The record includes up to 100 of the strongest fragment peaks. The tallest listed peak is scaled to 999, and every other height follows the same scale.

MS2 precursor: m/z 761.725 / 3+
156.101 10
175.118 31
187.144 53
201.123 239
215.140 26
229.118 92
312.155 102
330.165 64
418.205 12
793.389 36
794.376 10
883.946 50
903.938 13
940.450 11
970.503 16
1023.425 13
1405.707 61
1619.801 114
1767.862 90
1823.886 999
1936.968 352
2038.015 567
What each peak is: none made
Assignment: unassigned
Neutral mass: 2282.153 Da

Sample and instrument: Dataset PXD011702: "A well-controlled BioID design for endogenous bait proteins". The sample comes from Homo sapiens. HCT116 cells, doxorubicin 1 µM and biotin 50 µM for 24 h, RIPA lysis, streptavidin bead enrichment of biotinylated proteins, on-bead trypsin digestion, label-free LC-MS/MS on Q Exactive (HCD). The sample: strain: HCT116; material: cells; treatment: doxorubicin and biotin; dose: doxorubicin 1 µM; biotin 50 µM; time: 24 h; medium: McCoy's 5A with dialyzed FBS; extract: streptavidin enrichment of biotinylated proteins. Proteins were cut into peptides with trypsin. Note that the instrument was Q Exactive. Fragments with a clear isotope pattern were recalculated as singly charged ions.